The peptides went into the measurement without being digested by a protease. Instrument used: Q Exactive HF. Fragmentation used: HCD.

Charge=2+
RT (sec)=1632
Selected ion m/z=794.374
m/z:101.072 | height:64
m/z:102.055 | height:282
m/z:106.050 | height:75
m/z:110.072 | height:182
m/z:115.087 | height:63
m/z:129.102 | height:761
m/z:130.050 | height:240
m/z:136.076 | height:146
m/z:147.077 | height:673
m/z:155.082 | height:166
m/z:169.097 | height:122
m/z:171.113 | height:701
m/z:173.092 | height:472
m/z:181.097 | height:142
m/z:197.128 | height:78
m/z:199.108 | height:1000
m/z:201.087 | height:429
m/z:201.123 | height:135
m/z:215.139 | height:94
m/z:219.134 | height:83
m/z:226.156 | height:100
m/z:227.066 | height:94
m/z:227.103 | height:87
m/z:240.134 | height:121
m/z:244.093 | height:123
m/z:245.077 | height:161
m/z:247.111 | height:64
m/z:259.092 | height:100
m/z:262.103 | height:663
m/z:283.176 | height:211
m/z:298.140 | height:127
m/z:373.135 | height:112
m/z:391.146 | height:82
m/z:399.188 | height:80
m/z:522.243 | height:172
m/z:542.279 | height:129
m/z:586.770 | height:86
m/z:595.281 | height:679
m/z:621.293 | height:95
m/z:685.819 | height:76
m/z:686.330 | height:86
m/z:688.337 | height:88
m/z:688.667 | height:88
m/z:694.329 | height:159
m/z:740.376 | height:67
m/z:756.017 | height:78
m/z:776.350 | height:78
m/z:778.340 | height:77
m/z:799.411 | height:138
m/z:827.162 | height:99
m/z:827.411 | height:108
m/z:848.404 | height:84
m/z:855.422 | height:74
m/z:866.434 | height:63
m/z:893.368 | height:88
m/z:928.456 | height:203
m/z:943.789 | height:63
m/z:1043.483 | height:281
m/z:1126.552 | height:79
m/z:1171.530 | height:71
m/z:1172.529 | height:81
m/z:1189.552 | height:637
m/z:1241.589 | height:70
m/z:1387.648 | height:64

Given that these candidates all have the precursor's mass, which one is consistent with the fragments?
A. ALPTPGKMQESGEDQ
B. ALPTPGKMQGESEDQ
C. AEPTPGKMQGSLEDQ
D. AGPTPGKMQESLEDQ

C fits best. Series b and y, matched ions: 3 for A, 3 for B, 10 for C and 4 for D.

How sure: 0.99
What each peak is:
  101.072 Q immonium
  102.055 E immonium
  130.050 y1-NH3
  147.077 y1
  155.082 internal PG
  171.113 internal PT-CO
  173.092 a2
  181.097 internal PT-H2O
  199.108 internal PT
  201.087 b2
  201.123 internal SL
  227.103 internal EP
  244.093 y2-H2O
  245.077 y2-NH3
  262.103 y2
  283.176 internal PGK
  298.140 b3
  373.135 y3-H2O
  391.146 y3
  399.188 b4
  542.279 internal PGKMQ
  586.770 y11-NH3++
  595.281 y11++
  685.819 y13-NH3++
  694.329 y13++
  1172.529 y11-NH3
  1189.552 y11
  1387.648 y13